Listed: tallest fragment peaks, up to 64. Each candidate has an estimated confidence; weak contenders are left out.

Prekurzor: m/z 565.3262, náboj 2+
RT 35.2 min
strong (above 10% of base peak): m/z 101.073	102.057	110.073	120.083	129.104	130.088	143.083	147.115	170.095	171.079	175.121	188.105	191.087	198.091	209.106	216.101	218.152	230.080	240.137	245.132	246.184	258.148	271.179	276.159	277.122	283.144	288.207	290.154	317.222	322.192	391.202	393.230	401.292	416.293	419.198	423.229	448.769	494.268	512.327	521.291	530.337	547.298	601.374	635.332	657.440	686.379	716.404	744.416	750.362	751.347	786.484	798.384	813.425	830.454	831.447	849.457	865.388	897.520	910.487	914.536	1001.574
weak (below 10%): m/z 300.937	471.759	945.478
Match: [Carbamidomethyl]-ASQEQLVAVK
Reliability: 0.75
Other contenders: none of these (confidence 0.25)
Precursor neutral mass: 1128.638 Da
Fragment assignments: a1 101.073; Imm-E 102.057; y1-H2O 129.104; y1-NH3 130.088; y1 147.115; a2 188.105; b2-H2O 198.091; b2 216.101; y2 246.184; y3 317.222; y4 416.293; y8-H2O 2+ 448.769; y6 657.440; y7 786.484; b7 813.425; y8-NH3 897.520; y8 914.536; y9 1001.574

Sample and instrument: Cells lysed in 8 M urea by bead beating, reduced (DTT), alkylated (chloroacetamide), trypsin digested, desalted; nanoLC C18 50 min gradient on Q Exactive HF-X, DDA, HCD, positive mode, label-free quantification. Experimental condition: material: bacterial cells; medium: meat simulation medium; time: exponential growth phase. Enzyme: trypsin. Instrument: Q Exactive HF-X, HCD.